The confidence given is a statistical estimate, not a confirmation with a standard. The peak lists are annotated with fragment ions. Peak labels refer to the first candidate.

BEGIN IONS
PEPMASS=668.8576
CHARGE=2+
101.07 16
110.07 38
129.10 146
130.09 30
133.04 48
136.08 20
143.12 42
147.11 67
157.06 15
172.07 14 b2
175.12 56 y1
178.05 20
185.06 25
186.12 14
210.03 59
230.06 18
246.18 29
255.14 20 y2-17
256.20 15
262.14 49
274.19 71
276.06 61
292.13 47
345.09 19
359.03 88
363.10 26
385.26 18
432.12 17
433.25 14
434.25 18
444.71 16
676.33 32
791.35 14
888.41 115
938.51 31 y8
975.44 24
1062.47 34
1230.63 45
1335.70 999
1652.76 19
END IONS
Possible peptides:
1. (cam)-GGARPELVNNPR, probability 35%

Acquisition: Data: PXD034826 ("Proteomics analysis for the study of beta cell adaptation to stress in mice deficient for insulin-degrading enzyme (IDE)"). This sample is of Mus musculus origin. Recorded for this sample: strain: NOD; material: pancreatic islets. Proteolysis was carried out with trypsin. The mass spectrometer was timsTOF. Multiply charged fragments may be listed at their singly charged m/z, since the data were charge-deconvoluted.